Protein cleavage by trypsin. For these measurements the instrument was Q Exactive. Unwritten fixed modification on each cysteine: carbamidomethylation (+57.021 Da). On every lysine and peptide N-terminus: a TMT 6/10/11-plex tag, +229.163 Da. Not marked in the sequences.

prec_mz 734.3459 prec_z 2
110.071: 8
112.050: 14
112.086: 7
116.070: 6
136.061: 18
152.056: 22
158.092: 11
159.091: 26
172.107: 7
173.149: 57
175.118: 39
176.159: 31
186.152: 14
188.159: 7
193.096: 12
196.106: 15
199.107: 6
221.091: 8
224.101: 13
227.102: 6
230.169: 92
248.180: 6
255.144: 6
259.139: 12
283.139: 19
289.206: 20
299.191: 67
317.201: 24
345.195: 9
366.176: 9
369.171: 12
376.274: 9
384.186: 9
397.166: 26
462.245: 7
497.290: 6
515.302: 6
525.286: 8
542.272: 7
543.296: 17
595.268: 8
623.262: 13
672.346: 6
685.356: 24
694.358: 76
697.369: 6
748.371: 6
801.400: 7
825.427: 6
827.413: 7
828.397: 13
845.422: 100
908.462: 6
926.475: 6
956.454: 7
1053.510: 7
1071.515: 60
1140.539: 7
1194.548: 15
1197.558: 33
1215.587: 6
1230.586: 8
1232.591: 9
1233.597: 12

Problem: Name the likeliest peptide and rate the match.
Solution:
1. S(ph)PEPGQTWTR | 0.99

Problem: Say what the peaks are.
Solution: {"y7": 845.42, "intact tag": 230.17, "y9": 1071.52, "y1": 175.12, "Imm-W": 159.09, "b1": 397.17, "precursor-H3PO4++": 685.36, "PGQ internal": 283.14, "y7-NH3": 828.40, "b3": 623.26, "y2-NH3": 259.14, "a1": 369.17, "y1-NH3": 158.09, "PGQT internal": 384.19, "y6-NH3++": 366.18, "b3-H3PO4": 525.29, "a3": 595.27, "Imm-R-NH3": 112.09, "y3": 462.25, "y7-H2O": 827.41, "y9-H2O": 1053.51, "y8-H2O": 956.45, "y6": 748.37, "b7-H3PO4": 908.46}

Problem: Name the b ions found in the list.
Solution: b1 and b3.